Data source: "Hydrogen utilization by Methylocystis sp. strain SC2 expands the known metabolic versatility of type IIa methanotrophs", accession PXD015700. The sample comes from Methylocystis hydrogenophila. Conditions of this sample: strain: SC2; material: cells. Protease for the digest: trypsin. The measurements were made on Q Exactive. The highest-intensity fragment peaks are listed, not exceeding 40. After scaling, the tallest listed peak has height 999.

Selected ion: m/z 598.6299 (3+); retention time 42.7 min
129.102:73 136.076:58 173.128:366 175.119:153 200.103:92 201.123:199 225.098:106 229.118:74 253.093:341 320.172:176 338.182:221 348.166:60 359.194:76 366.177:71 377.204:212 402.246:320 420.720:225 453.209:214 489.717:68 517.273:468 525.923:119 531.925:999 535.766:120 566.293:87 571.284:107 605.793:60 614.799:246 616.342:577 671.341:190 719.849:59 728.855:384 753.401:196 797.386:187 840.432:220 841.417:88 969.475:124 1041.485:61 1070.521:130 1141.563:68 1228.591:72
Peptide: SLHDLSATESHVDLNR
Confidence: confident
Also possible: n/a
Mods: none | Formula: C74H120N24O28 | Monoisotopic mass: 1792.8704 Da | Error: -1.4 ppm | Protein: Aspartyl/glutamyl-tRNA(Asn/Gln) amidotransferase subunit B (gatB, A0ABX6EMG2) | Protein positions: 146-161 | Precursor neutral mass: 1792.868 Da
Marked peaks: y(14)^3 at 531.925, y(5) at 616.342, y(4) at 517.273, y(13)^2 at 728.855, a(2) at 173.128, internal HD at 253.093, y(3) at 402.246, y(11)^2 at 614.799, y(7)^2 at 420.720, b(3) at 338.182, y(7) at 840.432, b(4) at 453.209, y(6)^2 at 377.204, b(2) at 201.123, y(6) at 753.401, y(12)^2 at 671.341, y(14)^2 at 797.386, b(3)-18 at 320.172, y(1) at 175.119, y(9) at 1070.521, y(8) at 969.475, y(9)^2 at 535.766, y(10)^2 at 571.284, internal SH at 225.098, b(5) at 566.293, internal DL at 229.118, y(11) at 1228.591, internal LHD at 366.177, y(10) at 1141.563, b(10) at 1041.485, y(11)-18^2 at 605.793, y(13)-18^2 at 719.849